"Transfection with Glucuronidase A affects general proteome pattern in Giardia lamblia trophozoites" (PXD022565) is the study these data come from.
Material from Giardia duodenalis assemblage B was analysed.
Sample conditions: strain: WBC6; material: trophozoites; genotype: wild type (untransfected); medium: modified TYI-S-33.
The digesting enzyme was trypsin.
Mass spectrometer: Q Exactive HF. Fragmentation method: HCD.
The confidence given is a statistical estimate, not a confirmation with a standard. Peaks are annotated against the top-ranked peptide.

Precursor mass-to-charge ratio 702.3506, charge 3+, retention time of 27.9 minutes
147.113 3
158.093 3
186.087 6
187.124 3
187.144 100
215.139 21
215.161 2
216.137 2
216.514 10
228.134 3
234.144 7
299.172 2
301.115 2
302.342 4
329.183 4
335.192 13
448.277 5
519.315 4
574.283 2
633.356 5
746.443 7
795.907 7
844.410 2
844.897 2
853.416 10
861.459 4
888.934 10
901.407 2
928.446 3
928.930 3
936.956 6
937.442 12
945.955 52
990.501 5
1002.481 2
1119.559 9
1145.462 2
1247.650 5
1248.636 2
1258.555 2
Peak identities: {"147.113": "y_1 +K", "234.144": "y_2 +S", "335.192": "y_3 +T", "448.277": "y_4 +L", "519.315": "y_5 +A", "633.356": "y_6 +N", "746.443": "y_7 +L", "861.459": "y_8 +D", "990.501": "y_9 +E", "1119.559": "y_10 +E", "1247.650": "y_11 +K", "795.907": "y_14++ +NTQ", "853.416": "y_15++ +D", "888.934": "y_16++ +A", "945.955": "y_17++ +N", "215.139": "b_2 +TL", "329.183": "b_3 +N", "216.137": "y_2-H2O", "844.410": "y_15-H2O++", "844.897": "y_15-NH3++", "936.956": "y_17-H2O++", "937.442": "y_17-NH3++", "187.144": "a_2", "158.093": "NA-CO internal", "186.087": "NA internal", "228.134": "LN internal", "299.172": "LNA internal", "301.115": "NAD internal"}
Candidate sequences:
1. TLNADNTQKEEDLNALTSK (high, 99%)
Mods: none | Molecular formula: C86H145N25O36 | Precursor error: +0.7 ppm | Matched intensity: 90% | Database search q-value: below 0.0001 | Observed mass: 2104.030 Da